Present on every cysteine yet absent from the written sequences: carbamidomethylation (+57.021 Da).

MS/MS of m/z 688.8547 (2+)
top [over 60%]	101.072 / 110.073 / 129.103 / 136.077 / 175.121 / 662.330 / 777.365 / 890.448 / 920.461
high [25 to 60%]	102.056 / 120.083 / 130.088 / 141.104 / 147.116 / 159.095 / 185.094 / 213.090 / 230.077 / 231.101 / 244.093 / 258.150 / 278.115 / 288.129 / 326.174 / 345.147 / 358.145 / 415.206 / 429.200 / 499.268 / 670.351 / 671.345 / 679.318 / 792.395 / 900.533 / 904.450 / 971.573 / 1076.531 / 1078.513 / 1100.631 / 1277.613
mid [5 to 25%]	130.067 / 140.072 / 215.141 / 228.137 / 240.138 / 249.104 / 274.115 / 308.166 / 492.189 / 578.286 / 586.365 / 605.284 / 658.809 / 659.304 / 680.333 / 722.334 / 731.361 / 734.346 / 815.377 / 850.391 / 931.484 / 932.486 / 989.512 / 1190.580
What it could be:
#1 VSSNVIDYGHASK (0.99)
PTMs: none | Molecular formula: C59H93N17O21 | Theoretical neutral mass: 1375.6732 Da | Cleavages seen: 8 of 12 | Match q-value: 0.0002 | Protein: Zinc finger protein 638 (ZNF638, Q14966) | Species: Homo sapiens | Precursor neutral mass: 1375.695 Da | Residues the ladder does not order: S3-N4, G9-S12
Fragment annotation: 110.073 [imm. H], 129.103 [y1-H2O], 130.088 [y1-NH3], 136.077 [imm. Y], 147.116 [y1], 499.268 [y5], 662.330 [y6], 680.333 [precursor-NH3++], 777.365 [y7], 890.448 [y8], 989.512 [y9], 1190.580 [y11], 1277.613 [y12]

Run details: Sample organism: Homo sapiens. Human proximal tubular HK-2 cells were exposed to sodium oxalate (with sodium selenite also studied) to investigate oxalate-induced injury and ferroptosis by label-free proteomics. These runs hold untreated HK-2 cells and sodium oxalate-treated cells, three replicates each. Recorded for this sample: strain: HK-2; material: cells; treatment: sodium oxalate. Enzymatic digestion was performed using trypsin. Mass spectrometer Q Exactive, fragmentation HCD.